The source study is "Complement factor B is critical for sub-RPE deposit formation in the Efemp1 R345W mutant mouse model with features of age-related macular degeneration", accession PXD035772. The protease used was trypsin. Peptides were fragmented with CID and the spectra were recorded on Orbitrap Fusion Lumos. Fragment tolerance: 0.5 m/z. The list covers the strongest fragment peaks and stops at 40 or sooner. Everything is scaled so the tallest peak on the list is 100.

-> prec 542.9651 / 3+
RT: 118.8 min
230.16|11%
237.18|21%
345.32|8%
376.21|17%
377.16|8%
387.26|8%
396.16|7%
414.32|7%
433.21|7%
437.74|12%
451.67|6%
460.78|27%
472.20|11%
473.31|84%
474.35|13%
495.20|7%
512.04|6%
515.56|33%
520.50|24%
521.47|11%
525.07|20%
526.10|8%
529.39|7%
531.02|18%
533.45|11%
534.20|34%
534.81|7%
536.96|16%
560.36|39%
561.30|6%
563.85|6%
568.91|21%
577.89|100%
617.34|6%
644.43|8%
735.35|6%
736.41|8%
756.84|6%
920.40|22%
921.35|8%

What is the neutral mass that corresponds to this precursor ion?
Multiplying (m/z − 1.00728) by 3 gives a neutral mass of 1625.873 Da.

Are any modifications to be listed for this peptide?
Affirmative: a TMT 6/10/11-plex tag on the N-terminus, oxidation on M5 and a TMT 6/10/11-plex tag on K10.

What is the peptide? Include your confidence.
1. [+229.1629]-LEATM[+15.9949]EFSPK[+229.1629] 0.99

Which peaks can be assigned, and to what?
y2^2 at 237.18 | y1 at 376.21 | b5-H2O^2 at 387.26 | b5^2 at 396.16 | b6-H2O^2 at 451.67 | b6^2 at 460.78 | b2 at 472.20 | y2 at 473.31 | y2 13C at 474.35 | b7^2 at 534.20 | parent-H2O^3 at 536.96 | y3 at 560.36 | y3 13C at 561.30 | b8-H2O^2 at 568.91 | b8^2 at 577.89 | b9-H2O^2 at 617.34 | b4 at 644.43 | b6 at 920.40 | b6 13C at 921.35

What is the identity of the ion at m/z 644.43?
The ion observed at m/z 644.43 is b4. It represents the first 4 residues (LEAT), charge 1+.

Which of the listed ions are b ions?
b2, b4, b5, b6, b7 and b8.

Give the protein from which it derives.
Integrin alpha-M (Itgam, P05555), residues 620 to 629; number of other genes with the same peptide: 7.

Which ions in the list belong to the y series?
y1, y2 and y3.